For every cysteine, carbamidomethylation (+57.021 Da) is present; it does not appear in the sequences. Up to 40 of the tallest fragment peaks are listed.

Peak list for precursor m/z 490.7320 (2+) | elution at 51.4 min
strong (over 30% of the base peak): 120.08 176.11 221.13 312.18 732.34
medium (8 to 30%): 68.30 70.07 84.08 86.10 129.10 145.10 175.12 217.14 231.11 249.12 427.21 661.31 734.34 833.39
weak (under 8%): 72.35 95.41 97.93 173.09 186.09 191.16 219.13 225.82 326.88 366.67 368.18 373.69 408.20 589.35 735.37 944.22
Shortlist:
* FTASFDHR, 99%
Modified residues: none
Chemical formula: C44H61N13O13
Calculated mass: 979.4512 Da
Precursor mass error: -1.8 ppm
Explained intensity: 65%
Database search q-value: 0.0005
Assigned peaks: y(1) 175.12; y(2) 312.18; y(3) 427.21; y(5) 661.31; y(6) 732.34; y(6)^2 366.67; y(7) 833.39; b(2) 249.12; y(7)-H2O^2 408.20; b(2)-H2O 231.11; a(2) 221.13; int. TA-CO 145.10; int. TA 173.09; F immonium 120.08

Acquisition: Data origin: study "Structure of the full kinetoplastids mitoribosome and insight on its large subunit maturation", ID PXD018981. The study's record names Leishmania tarentolae and Trypanosoma cruzi cruzi. Protease: trypsin. Mass spectrometer: Q Exactive.